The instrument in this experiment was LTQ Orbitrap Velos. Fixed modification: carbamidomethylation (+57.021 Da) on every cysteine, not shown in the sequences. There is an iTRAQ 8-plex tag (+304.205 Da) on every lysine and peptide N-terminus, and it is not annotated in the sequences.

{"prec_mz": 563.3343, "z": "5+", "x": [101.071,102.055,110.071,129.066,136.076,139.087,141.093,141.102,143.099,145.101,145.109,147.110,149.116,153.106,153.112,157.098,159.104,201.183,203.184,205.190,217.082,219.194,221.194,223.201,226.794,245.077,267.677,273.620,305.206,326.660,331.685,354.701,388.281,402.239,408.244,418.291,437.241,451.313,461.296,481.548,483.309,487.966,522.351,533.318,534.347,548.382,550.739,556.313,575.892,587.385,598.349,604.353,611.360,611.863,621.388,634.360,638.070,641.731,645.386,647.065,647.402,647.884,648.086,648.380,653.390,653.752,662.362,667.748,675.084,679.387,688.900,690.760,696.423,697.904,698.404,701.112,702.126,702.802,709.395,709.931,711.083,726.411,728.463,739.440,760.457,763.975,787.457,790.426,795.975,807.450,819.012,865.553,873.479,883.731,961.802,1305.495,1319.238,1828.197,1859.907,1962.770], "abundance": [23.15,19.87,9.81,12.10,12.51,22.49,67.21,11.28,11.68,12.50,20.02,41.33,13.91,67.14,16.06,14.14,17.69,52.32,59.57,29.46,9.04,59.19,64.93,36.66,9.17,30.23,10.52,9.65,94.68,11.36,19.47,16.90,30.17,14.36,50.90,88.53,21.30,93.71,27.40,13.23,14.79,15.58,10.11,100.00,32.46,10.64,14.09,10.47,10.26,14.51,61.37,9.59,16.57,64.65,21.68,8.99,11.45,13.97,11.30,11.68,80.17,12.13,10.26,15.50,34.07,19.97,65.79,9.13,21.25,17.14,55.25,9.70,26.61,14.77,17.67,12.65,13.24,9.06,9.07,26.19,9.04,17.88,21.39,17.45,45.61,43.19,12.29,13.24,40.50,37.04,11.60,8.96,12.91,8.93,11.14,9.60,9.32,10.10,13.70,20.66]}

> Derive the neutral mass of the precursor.
Evaluating 5 × (m/z − 1.00728) gives 2811.635 Da.

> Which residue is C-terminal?
Residue: lysine (K).

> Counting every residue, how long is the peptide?
Length: 13 residues.

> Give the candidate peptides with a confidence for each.
IDEQKATIKFQM[+15.9949]K
Reliability: near certain

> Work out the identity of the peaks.
mz,ion
101.07,imm. Q
102.06,imm. E
305.21,whole tag
418.29,b1
437.24,y4 2+
451.31,y1
533.32,b2
534.35,y2-CH4SO
598.35,y2
611.86,b5 2+
621.39,y5-CH4SO 2+
634.36,a3
653.39,y5 2+
662.36,b3
675.08,y9 3+
688.90,b7-H2O 2+
696.42,b10 3+
697.90,b7 2+
698.40,b7 2+ 13C
709.93,y6 2+
726.41,y3
728.46,y7-CH4SO 2+
760.46,y7 2+
763.98,y8-CH4SO 2+
787.46,y8-NH3 2+
790.43,b4
795.98,y8 2+
873.48,y4